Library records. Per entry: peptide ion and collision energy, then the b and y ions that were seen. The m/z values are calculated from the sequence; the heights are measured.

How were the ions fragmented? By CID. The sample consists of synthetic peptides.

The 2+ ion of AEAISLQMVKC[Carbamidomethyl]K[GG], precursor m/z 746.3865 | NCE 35
- 261.156[12] (y1)
- 272.124[23] (b3)
- 385.208[8] (b4)
- 421.186[45] (y2)
- 454.228[26] (y6++)
- 472.240[9] (b5)
- 510.770[2] (y7++)
- 549.281[100] (y3)
- 554.286[7] (y8++)
- 585.324[11] (b6)
- 610.828[16] (y9++)
- 616.312[2] (b11++)
- 646.347[29] (y10++)
- 648.350[51] (y4)
- 710.868[5] (y11++)
- 713.383[18] (b7)
- 779.390[64] (y5)
- 844.423[19] (b8)
- 907.449[44] (y6)
- 943.492[33] (b9)
- 1020.533[24] (y7)
- 1071.587[8] (b10)
- 1107.565[64] (y8)
- 1220.649[3] (y9)
- 1231.617[20] (b11)
- 1291.686[2] (y10)

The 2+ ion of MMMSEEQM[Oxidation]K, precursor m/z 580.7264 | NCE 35
- 263.088[38] (b2)
- 276.128[1] (y4++)
- 294.148[4] (y2)
- 394.129[17] (b3)
- 422.207[9] (y3)
- 449.686[28] (y7++)
- 481.161[6] (b4)
- 515.206[20] (y8++)
- 551.249[22] (y4)
- 610.203[4] (b5)
- 680.292[17] (y5)
- 739.246[6] (b6)
- 767.324[62] (y6)
- 867.305[3] (b7)
- 898.365[100] (y7)
- 1014.340[12] (b8)
- 1029.405[10] (y8)

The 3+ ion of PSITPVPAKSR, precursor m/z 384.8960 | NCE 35
- 175.119[2] (y1)
- 185.092[10] (b2)
- 262.151[2] (y2)
- 279.672[100] (y5++)
- 298.176[5] (b3)
- 377.732[20] (y7++)
- 390.246[6] (y3)
- 399.224[14] (b4)
- 428.256[23] (y8++)
- 461.283[9] (y4)
- 484.798[32] (y9++)
- 496.277[28] (b5)
- 528.314[47] (y10++)
- 558.336[68] (y5)
- 595.345[19] (b6)
- 754.457[4] (y7)